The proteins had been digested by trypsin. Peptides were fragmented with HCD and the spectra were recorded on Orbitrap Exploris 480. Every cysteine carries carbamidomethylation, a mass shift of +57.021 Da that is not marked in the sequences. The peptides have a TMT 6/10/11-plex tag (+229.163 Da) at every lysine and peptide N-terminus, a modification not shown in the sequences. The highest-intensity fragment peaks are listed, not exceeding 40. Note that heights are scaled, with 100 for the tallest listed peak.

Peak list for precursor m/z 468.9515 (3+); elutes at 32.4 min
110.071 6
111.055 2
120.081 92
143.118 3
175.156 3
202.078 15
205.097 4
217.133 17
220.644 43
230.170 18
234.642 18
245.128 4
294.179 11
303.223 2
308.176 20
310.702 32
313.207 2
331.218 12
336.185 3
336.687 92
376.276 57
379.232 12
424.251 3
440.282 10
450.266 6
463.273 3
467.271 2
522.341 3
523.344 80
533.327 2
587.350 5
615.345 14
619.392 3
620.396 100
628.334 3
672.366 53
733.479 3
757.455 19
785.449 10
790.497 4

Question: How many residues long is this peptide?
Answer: Length: 8 residues.

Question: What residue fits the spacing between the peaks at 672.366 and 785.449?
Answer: With a residue mass of 113.084, leucine or isoleucine (L/I) matches the gap of 113.083.

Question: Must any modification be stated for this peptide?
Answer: No, there is none to report.

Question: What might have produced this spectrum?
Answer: THFGLPFK, very high

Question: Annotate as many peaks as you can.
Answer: imm H 110.071; imm F 120.081; internal FG 205.097; internal PF-28 217.133; tag ion 230.170; b2^2 234.642; internal PF 245.128; a1 303.223; b3^2 308.176; y3^2 310.702; b1 331.218; b4^2 336.687; y1 376.276; a2 440.282; b2-18 450.266; precursor-17^3 463.273; y2 523.344; a3 587.350; b3 615.345; y3 620.396; b4 672.366; y4 733.479; a5 757.455; b5 785.449; y5 790.497

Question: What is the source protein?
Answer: Large ribosomal subunit protein uL5 (rplE, A0A1Z3W7G2, Chryseobacterium indologenes), residues 174 to 181; it is shared, with other genes numbering 1.

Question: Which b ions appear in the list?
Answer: b1, b2, b3, b4 and b5.

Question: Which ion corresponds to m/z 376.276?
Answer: Ion y1 is the peak at m/z 376.276: the last residue (K), charge 1+.